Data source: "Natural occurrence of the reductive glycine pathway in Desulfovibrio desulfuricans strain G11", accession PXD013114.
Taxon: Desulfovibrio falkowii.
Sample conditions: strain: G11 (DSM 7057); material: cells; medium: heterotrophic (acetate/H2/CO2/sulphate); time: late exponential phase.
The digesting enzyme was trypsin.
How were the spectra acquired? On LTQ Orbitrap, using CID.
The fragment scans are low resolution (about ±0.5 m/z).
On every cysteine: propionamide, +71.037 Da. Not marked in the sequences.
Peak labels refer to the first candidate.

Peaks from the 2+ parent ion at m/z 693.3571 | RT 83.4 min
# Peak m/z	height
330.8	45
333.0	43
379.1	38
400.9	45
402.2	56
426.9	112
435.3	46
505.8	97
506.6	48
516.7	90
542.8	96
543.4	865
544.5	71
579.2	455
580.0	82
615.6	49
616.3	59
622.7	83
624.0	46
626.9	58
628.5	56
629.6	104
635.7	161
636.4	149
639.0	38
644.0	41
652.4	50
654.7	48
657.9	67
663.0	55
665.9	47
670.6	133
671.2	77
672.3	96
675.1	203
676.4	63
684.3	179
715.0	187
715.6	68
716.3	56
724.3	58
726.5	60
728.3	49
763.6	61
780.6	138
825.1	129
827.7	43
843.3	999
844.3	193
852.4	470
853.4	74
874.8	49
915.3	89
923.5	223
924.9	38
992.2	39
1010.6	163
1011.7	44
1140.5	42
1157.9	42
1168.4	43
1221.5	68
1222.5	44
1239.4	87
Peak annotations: 333.0: y3, 543.4: y5, 852.4: y8, 426.9: y8++, 923.5: y9, 1010.6: y10, 505.8: y10++, 579.2: y11++, 635.7: y12++, 671.2: b6, 728.3: b7, 843.3: b8, 1239.4: b12, 1221.5: b12-H2O, 435.3: a4, 684.3: prec-H2O++, 544.5: y5 isotope, 844.3: b8 isotope, 853.4: y8 isotope, 1011.7: y10 isotope, 1222.5: b12-H2O isotope
Peptide: DLFSAHGDPISVK (very strong)
Formula: C62H96N16O20
Share of listed intensity explained: 59%
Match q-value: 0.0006
Protein match: RNA-binding protein (Defa_02640, A0ABQ0E518)
Organism: Desulfovibrio falkowii
Residues the ladder does not order: P9-I10, S11-V12